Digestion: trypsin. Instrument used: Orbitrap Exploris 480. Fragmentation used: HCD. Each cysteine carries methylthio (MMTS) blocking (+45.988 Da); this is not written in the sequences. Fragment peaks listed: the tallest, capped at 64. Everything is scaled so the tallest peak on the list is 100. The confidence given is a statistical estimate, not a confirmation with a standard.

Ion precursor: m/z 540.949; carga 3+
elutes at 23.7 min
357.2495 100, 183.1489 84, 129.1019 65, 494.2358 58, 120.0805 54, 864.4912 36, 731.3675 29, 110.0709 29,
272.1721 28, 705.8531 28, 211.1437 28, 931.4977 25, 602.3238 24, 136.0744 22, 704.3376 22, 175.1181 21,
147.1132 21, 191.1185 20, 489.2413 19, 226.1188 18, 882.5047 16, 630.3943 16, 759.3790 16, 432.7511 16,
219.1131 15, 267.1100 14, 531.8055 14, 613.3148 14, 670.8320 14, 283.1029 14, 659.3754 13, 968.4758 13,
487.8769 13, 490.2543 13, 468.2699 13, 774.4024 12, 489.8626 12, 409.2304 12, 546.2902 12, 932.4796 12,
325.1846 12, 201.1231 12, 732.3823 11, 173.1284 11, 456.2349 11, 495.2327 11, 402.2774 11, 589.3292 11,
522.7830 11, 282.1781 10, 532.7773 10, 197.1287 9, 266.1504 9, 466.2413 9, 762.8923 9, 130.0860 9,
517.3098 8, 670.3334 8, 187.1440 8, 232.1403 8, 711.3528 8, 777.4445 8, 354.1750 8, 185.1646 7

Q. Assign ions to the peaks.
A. {"494.2358": "b5", "731.3675": "y6", "110.0709": "Imm-H", "931.4977": "y8", "602.3238": "y5", "175.1181": "y1", "489.2413": "y4", "759.3790": "b8-H2O", "267.1100": "b2", "325.1846": "int AGVP", "466.2413": "y8^2+", "232.1403": "y2"}

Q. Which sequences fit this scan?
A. HEAGVPVSLELQEGR
Probability correct: 0.99

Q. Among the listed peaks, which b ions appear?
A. b2 and b5.

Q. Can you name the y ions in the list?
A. y1, y2, y4, y5, y6 and y8.

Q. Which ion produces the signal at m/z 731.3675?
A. m/z 731.3675: y6, the last 6 residues (ELQEGR), charge 1+.

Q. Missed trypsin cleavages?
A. Zero missed sites.